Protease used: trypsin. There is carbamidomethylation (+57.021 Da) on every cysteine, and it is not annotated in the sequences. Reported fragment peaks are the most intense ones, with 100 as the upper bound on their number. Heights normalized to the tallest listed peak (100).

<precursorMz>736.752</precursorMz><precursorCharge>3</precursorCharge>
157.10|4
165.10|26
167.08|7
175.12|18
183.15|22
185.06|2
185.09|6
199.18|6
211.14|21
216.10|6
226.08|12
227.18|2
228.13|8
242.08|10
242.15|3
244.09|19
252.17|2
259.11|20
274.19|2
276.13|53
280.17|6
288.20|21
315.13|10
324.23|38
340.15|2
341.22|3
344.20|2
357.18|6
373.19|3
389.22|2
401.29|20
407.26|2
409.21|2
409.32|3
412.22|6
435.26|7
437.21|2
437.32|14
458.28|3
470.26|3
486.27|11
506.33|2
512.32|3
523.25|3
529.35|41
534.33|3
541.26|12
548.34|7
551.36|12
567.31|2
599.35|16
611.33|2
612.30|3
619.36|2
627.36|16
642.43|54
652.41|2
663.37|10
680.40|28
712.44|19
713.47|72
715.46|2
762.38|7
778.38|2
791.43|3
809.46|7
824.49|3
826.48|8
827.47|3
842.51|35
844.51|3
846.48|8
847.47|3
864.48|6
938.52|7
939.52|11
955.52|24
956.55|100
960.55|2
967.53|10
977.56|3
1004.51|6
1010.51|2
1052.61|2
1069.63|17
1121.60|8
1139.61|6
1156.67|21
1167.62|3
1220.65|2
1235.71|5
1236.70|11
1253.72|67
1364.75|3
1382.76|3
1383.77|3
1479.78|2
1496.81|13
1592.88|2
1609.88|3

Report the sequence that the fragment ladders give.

The neutral mass of the precursor (m/z 736.752, 3+) is 2207.234 Da.

The y series goes from the C-terminus, and its starting value is water plus a proton (19.018):
y1 175.12: +156.10 = R
y2 288.20: +113.08 = L/I
y3 401.29: +113.09 = L/I
y4 529.35: +128.06 = Q
y5 642.43: +113.08 = L/I
y6 713.47: +71.04 = A
y7 842.51: +129.04 = E
y8 956.55: +114.04 = N
y9 1069.63: +113.08 = L/I
y10 1156.67: +87.04 = S
y11 1253.72: +97.05 = P
y12 1382.76: +129.04 = E
y13 1496.81: +114.05 = N
y14 1609.88: +113.07 = L/I
Delta mass, final y ion to intact peptide (MH+): 598.36 = unidentified residues

Beginning at a proton (1.007), read the b ions from the N-terminus:
b2 276.13: +275.12 = a gap consistent with F + Q, or K + M(+15.99)
b3 373.19: +97.06 = P
b4 486.27: +113.08 = L/I
b5 599.35: +113.08 = L/I
b6 712.44: +113.09 = L/I
b7 826.48: +114.04 = N
b8 955.52: +129.04 = E
b10 1139.61: +184.09 = a gap consistent with P + S

Sequence with mass gaps: [275.12 Da]PLLLNEPSLNEALQLLR. Mass does not tell L from I, so L stands for either.

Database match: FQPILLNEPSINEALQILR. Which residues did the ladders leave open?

275.12 = FQ (calculated 275.127)
Calculated mass 2207.231 Da; observed 2207.234 Da.

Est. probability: 99%
Fragment assignments:
* 956.55 = y8
* 713.47 = y6
* 1253.72 = y11
* 642.43 = y5
* 276.13 = b2
* 529.35 = y4
* 324.23 = int. PIL
* 842.51 = y7
* 680.40 = int. PILLNE
* 955.52 = b8
* 183.15 = int. PI-CO
* 211.14 = int. PI
* 1156.67 = y10
* 288.20 = y2
* 401.29 = y3
* 259.11 = b2-NH3
* 712.44 = b6
* 244.09 = int. NE
* 175.12 = y1
* 1069.63 = y9
* 599.35 = b5
* 627.36 = y11++
* 437.32 = int. PILL
* 1496.81 = y13
* 541.26 = int. PSINE
* 226.08 = int. NE-H2O
* 1236.70 = y11-NH3
* 939.52 = y8-NH3
* 486.27 = b4
* 315.13 = int. NEA
* 826.48 = b7
* 228.13 = int. LN
* 1121.60 = b10-H2O
* 167.08 = int. PS-H2O
* 809.46 = b7-NH3
* 1139.61 = b10
* 199.18 = int. IL-CO
* 357.18 = int. LNE
* 185.09 = int. PS
* 412.22 = int. PSIN
* 216.10 = int. NE-CO
* 1235.71 = y11-H2O
* 157.10 = int. PS-CO
* 1383.77 = y12 M+1
* 341.22 = int. LLN
* 470.26 = y8-NH3++
* 824.49 = y7-H2O
* 1382.76 = y12
* 1609.88 = y14
* 512.32 = y4-NH3
* 612.30 = int. PSINEA
* 242.15 = int. LQ
* 373.19 = b3
* 1364.75 = y12-H2O
* 458.28 = a4
* 1479.78 = y13-NH3
* 1592.88 = y14-NH3
* 1052.61 = y9-NH3
* 227.18 = int. IL